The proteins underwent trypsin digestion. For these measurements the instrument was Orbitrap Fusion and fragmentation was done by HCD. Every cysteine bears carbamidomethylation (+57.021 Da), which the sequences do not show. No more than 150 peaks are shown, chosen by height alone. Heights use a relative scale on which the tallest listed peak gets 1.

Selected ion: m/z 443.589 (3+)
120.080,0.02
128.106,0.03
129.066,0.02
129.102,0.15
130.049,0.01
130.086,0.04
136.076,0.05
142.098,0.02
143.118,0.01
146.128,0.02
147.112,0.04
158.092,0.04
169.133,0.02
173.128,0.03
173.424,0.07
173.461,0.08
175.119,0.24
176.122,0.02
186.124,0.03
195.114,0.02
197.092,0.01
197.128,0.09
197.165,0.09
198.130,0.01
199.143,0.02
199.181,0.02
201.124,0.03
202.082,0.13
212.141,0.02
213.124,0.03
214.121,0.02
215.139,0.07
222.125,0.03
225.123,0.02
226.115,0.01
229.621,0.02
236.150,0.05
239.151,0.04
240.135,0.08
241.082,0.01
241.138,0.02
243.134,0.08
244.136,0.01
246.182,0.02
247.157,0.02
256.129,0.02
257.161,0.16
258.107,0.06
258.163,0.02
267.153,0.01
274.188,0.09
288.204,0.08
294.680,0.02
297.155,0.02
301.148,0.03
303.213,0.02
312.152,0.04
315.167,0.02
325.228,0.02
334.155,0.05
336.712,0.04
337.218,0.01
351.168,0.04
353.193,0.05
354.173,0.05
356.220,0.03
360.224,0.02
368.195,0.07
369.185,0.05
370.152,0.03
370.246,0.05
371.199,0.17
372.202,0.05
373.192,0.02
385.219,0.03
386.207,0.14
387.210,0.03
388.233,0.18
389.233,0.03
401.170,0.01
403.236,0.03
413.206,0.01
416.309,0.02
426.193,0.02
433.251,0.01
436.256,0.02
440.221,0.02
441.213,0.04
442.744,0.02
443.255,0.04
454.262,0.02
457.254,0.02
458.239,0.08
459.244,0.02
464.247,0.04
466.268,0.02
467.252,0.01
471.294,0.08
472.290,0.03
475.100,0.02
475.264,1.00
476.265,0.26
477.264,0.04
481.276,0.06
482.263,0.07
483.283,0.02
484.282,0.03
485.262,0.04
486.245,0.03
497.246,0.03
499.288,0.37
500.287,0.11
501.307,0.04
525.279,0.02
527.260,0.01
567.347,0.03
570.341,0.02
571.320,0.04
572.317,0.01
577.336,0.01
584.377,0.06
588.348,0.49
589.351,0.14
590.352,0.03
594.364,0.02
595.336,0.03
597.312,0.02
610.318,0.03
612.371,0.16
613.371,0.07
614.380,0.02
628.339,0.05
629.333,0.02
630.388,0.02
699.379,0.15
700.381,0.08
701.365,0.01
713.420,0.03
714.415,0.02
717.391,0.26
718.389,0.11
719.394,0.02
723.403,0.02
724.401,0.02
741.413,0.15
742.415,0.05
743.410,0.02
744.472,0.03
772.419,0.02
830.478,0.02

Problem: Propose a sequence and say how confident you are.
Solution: KQEILEISNVR (prob. 99%)

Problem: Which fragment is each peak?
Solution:
b2-H2O++	120.08
y1-NH3	158.09
int IS-CO	173.13
y1	175.12
y1 13C	176.12
int NV-CO	186.12
int IS	201.12
int SN	202.08
int NV	214.12
int EI-CO	215.14
int EI-H2O	225.12
y4-NH3++	229.62
b2-H2O	239.15
b2-NH3	240.14
b2-NH3 13C	241.14
int EI	243.13
int EI 13C	244.14
b2	257.16
int QE	258.11
b2 13C	258.16
y2	274.19
y5++	294.68
int ISN-H2O	297.16
int ISN	315.17
int EIL	356.22
b3-H2O	368.20
b3-NH3	369.19
y3-NH3	371.20
y3-NH3 13C	372.20
b3	386.21
b3 13C	387.21
y3	388.23
y3 13C	389.23
y4-H2O	457.25
y4-NH3	458.24
y4-NH3 13C	459.24
a4	471.29
y8++	472.29
y4	475.26
y4 13C	476.27
y4 13C2	477.26
b4-H2O	481.28
b4-NH3	482.26
int EILE	485.26
b4	499.29
b4 13C	500.29
y5-H2O	570.34
y5-NH3	571.32
a5	584.38
y5	588.35
y5 13C	589.35
y5 13C2	590.35
b5-H2O	594.36
b5-NH3	595.34
b5	612.37
b5 13C	613.37
b5 13C2	614.38
y6-H2O	699.38
y6-H2O 13C	700.38
a6	713.42
y6	717.39
y6 13C	718.39
y6 13C2	719.39
b6-H2O	723.40
b6-NH3	724.40
b6	741.41
b6 13C	742.42
y7	830.48

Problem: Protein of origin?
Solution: Lon protease (lon, Q8RHK0), residues 174 to 184.

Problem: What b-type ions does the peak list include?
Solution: b2, b3, b4, b5 and b6.

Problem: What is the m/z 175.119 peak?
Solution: The peak at m/z 175.119 is the ion y1, which here means the last residue (R), charge 1+.

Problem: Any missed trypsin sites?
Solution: 1: after K1.